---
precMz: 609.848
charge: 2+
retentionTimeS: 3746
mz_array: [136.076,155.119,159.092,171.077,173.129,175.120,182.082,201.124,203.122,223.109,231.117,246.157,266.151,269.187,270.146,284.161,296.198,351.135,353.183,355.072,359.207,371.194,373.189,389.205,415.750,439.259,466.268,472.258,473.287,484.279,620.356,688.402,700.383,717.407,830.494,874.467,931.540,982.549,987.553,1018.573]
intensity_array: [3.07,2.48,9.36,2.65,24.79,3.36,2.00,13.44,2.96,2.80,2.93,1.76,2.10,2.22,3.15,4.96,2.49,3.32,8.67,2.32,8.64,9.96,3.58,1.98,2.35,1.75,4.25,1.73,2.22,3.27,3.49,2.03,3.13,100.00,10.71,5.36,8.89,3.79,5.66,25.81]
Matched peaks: 175.120 (y1 +R), 246.157 (y2 +A), 473.287 (y4 +QV), 620.356 (y5 +F), 717.407 (y6 +P), 359.207 (y6^2+), 830.494 (y7 +L), 415.750 (y7^2+), 931.540 (y8 +T), 1018.573 (y9 +S), 201.124 (b2 +SL), 389.205 (b4 +ST), 874.467 (b8), 700.383 (y6-17), 270.146 (b3-18), 371.194 (b4-18), 484.279 (b5-18), 173.129 (a2), 373.189 (internal PFQ), 472.258 (internal PFQV)
Possible identities:
* SLSTLPFQVAR: 99%
PTMs: none; Elemental formula: C55H91N15O16; Explained intensity: 77%; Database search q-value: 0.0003

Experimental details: Proteolysis was carried out with trypsin. Measured on Q Exactive (HCD).